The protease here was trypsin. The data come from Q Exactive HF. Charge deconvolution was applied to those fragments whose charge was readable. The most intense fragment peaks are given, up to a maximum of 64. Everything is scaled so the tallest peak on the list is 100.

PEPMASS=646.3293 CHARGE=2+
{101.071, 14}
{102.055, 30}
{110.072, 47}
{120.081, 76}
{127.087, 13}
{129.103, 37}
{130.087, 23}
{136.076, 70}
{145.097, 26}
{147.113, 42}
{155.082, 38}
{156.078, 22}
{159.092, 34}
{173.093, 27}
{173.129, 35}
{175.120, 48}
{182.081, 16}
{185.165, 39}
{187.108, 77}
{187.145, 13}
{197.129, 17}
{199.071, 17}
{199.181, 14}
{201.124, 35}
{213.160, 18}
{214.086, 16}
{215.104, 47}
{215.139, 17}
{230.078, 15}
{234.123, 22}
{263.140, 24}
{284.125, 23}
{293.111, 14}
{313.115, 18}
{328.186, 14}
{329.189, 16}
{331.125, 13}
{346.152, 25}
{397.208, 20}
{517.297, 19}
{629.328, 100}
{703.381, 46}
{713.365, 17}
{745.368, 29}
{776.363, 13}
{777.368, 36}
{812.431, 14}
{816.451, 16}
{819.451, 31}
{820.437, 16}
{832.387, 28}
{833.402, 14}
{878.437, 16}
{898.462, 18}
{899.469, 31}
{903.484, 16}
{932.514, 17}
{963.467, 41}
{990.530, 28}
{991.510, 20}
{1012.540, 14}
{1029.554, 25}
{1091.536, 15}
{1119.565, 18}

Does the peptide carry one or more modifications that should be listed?
No modification to report.

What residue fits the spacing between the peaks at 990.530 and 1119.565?
Gap 129.035: glutamate (E), residue mass 129.043.

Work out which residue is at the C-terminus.
K, that is, lysine.

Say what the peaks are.
y1 +K = 147.11; y5 = 517.30; y6 +W = 703.38; y7 +I = 816.45; y8 +S = 903.48; y9 +S = 990.53; y10 +E = 1119.57; b2 +AT = 173.09; y1-H2O = 129.10; y1-NH3 = 130.09; b2-H2O = 155.08; b3-H2O = 284.13; a2 = 145.10; immonium E = 102.06; immonium W = 159.09

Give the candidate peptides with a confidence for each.
ATESSIWAEAVK
ID confidence: 0.99
Next best: none

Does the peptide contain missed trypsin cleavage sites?
None.

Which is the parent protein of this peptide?
Elongation factor 3 (SMACR_03040, A0A8S8ZNZ7), residues 384 to 395.